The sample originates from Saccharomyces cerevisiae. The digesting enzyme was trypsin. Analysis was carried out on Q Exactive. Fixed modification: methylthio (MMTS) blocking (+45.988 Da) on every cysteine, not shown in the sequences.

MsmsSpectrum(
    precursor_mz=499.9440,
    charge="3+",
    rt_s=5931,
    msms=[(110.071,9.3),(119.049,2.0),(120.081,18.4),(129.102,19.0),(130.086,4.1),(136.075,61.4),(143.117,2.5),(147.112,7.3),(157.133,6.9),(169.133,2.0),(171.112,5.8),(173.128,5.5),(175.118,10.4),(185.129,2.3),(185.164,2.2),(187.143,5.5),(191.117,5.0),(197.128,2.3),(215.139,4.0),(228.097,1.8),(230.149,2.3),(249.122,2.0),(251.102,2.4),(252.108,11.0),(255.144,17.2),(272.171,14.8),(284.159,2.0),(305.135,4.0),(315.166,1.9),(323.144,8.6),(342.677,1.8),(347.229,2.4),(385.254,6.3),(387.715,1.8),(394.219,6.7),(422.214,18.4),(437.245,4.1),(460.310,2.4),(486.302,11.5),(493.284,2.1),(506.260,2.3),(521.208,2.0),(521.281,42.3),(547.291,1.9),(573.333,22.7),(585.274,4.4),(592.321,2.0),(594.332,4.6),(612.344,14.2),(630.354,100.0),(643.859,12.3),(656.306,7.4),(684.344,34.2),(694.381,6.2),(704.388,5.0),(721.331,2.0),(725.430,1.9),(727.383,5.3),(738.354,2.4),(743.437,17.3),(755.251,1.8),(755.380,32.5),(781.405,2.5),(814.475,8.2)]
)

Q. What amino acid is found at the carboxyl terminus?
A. The residue is arginine (R).

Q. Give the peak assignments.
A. 175.118 -> y1 +R, 272.171 -> y2 +P, 385.254 -> y3 +I, 486.302 -> y4 +T, 573.333 -> y5 +S, 630.354 -> y6 +G, 743.437 -> y7 +I, 814.475 -> y8 +A, 252.108 -> b2 +HN, 323.144 -> b3 +A, 422.214 -> b4 +V, 521.281 -> b5 +V, 684.344 -> b6 +Y, 342.677 -> b6 2+, 755.380 -> b7 +A, 255.144 -> y2-NH3, 612.344 -> y6-H2O, 725.430 -> y7-H2O, 305.135 -> b3-H2O, 738.354 -> b7-NH3, 394.219 -> a4, 493.284 -> a5, 727.383 -> a7, 143.117 -> int(AV-CO), 157.133 -> int(AI-CO), 171.112 -> int(AV), 185.129 -> int(AI), 187.143 -> int(TI-CO), 197.128 -> int(TI-H2O), 215.139 -> int(TI), 110.071 -> immonium H, 136.075 -> immonium Y

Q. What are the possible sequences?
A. HNAVVYAIGSTIPR [confident]